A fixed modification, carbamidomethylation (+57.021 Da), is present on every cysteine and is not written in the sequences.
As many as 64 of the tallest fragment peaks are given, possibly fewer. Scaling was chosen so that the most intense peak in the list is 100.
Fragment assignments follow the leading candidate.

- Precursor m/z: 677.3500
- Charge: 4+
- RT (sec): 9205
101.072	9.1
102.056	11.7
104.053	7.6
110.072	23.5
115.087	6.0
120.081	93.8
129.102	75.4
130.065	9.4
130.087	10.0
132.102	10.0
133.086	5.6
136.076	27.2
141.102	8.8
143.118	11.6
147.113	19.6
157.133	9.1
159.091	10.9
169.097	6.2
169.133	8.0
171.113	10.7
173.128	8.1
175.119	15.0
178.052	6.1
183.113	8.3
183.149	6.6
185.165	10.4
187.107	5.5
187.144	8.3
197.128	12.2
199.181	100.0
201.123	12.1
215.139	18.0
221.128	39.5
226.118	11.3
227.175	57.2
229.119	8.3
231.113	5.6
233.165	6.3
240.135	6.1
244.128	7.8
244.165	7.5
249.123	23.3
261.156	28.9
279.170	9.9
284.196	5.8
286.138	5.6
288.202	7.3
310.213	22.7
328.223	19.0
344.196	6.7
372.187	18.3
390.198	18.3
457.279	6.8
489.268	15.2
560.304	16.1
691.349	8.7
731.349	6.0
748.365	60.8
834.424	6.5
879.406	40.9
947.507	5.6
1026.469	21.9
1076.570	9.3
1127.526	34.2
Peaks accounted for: 147.11 y1 +K, 261.16 y2 +N, 390.20 y3 +E, 489.27 y4 +V, 560.30 y5 +A, 691.35 y6 +M, 748.37 y7 +G, 879.41 y8 +M, 1026.47 y9 +F, 1127.53 y10 +T, 227.18 b2 +LL, 129.10 y1-18, 130.09 y1-17, 244.13 y2-17, 372.19 y3-18, 199.18 a2, 143.12 internal AV-28, 171.11 internal AV, 187.14 internal LT-28, 197.13 internal LT-18, 201.12 internal VE-28, 215.14 internal LT, 221.13 internal TF-28, 229.12 internal VE, 231.11 internal TF-18, 249.12 internal TF, 310.21 internal LLT-18, 328.22 internal LLT, 101.07 Imm-Q, 102.06 Imm-E, 104.05 Imm-M, 110.07 Imm-H, 120.08 Imm-F
Leading candidate: LLHEQNMAKMRLLTFMGMAVENK selected as M+1
Reliability: 0.90
Molecular formula: C117H197N33O32S4
Monoisotopic mass: 2704.3685 Da
Protein match: Eukaryotic translation initiation factor 3 subunit M (EIF3M, Q7L2H7)
Species: Homo sapiens
Residues the ladder does not order: H3-L13

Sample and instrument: Organism of origin: Homo sapiens. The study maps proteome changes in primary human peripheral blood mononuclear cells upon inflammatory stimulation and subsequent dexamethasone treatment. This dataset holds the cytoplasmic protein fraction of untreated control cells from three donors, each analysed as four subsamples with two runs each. The spectra were recorded with HCD fragmentation.